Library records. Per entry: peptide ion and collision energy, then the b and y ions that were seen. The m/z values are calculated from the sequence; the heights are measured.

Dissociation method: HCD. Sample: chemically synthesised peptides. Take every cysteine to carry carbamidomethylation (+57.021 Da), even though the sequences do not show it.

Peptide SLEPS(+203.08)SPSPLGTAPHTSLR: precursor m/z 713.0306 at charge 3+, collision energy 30
175.119 [11] = y1
201.123 [87] = b2
288.203 [3] = y2
330.166 [25] = b3
355.701 [10] = y6^2+
375.235 [4] = y3
470.254 [4] = y9^2+
476.283 [11] = y4
575.322 [67] = y11^2+
618.838 [19] = y12^2+
667.365 [100] = y13^2+
710.394 [62] = y6
710.881 [43] = y14^2+
781.432 [20] = y7
882.479 [10] = y8
939.501 [35] = y9
1052.585 [8] = y10
1149.637 [47] = y11
1236.670 [10] = y12
1333.722 [43] = y13
1420.754 [9] = y14

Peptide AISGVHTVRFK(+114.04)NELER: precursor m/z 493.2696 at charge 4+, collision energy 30
175.119 [4] = y1
185.128 [5] = b2
417.246 [1] = y3
514.943 [21] = y11^3+
547.966 [3] = y12^3+
566.973 [5] = y13^3+
595.983 [100] = y14^3+
603.323 [3] = y8^2+
633.678 [10] = y15^3+
652.857 [6] = y9^2+
660.331 [1] = y5
703.381 [25] = y10^2+
771.910 [20] = y11^2+
821.445 [1] = y12^2+
849.955 [2] = y13^2+
893.471 [1] = y14^2+

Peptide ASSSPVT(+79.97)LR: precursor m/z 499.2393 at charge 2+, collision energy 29
159.076 [28] = b2
175.119 [14] = y1
246.108 [2] = b3
288.203 [21] = y2
333.173 [100] = y5^2+
376.689 [16] = y6^2+
420.205 [1] = y7^2+
463.721 [3] = y8^2+
469.217 [6] = y3
568.285 [5] = y4
665.338 [78] = y5
752.370 [19] = y6
839.402 [29] = y7
926.434 [3] = y8

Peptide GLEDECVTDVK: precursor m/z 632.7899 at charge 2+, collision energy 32
147.113 [35] = y1
171.113 [77] = b2
246.181 [55] = y2
300.155 [13] = b3
361.208 [31] = y3
415.182 [8] = b4
462.256 [68] = y4
544.225 [3] = b5
561.324 [32] = y5
604.279 [2] = y10^2+
721.355 [56] = y6
803.324 [2] = b7
850.398 [41] = y7
965.424 [100] = y8
1094.467 [77] = y9

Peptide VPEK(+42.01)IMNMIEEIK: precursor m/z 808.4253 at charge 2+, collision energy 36
147.113 [52] = y1
197.128 [31] = b2
260.197 [63] = y2
326.171 [17] = b3
389.239 [25] = y3
427.726 [5] = b7^2+
493.246 [6] = b8^2+
496.277 [52] = b4
518.282 [50] = y4
609.361 [23] = b5
631.366 [27] = y5
645.843 [2] = y10^2+
710.365 [6] = y11^2+
740.401 [9] = b6
758.891 [38] = y12^2+
762.407 [21] = y6
854.444 [34] = b7
876.450 [41] = y7
985.485 [29] = b8
1007.490 [100] = y8
1098.569 [5] = b9
1120.574 [59] = y9
1227.611 [3] = b10
1290.680 [30] = y10
1356.654 [2] = b11
1419.722 [22] = y11
1516.775 [4] = y12

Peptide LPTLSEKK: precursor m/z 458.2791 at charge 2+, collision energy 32
147.113 [10] = y1
211.144 [9] = b2
275.208 [14] = y2
312.192 [6] = b3
353.211 [3] = y6^2+
401.737 [100] = y7^2+
404.250 [2] = y3
491.282 [13] = y4
604.366 [18] = y5
705.414 [37] = y6
802.467 [24] = y7

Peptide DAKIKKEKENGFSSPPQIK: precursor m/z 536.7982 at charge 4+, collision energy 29
147.113 [15] = y1
187.071 [5] = b2
260.197 [5] = y2
291.684 [56] = y5^2+
315.166 [4] = b3
335.200 [8] = y6^2+
342.724 [3] = b6^2+
388.255 [3] = y3
414.566 [1] = b11^3+
428.250 [8] = b4
444.570 [4] = y12^3+
463.589 [26] = b12^3+
485.308 [55] = y4
487.584 [3] = y13^3+
492.600 [21] = b13^3+
521.611 [18] = b14^3+
530.282 [6] = y14^3+
535.814 [1] = b9^2+
553.962 [1] = b15^3+
582.361 [100] = y5
592.835 [3] = b10^2+
621.346 [12] = b11^2+
653.374 [4] = y17^3+
666.351 [6] = y12^2+
669.393 [26] = y6
694.880 [19] = b12^2+
738.396 [19] = b13^2+
756.425 [31] = y7
781.912 [17] = b14^2+

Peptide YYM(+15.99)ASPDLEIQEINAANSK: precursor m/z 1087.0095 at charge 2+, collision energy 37
147.113 [13] = y1
234.145 [34] = y2
327.134 [59] = b2
348.188 [57] = y3
419.225 [52] = y4
474.169 [100] = b3
490.262 [61] = y5
545.206 [19] = b4
604.305 [100] = y6
632.238 [9] = b5
717.389 [48] = y7
846.432 [43] = y8
974.490 [32] = y9
1087.574 [33] = y10
1216.617 [16] = y11
1329.701 [11] = y12
1541.781 [32] = y14
1628.813 [6] = y15
1846.885 [4] = y17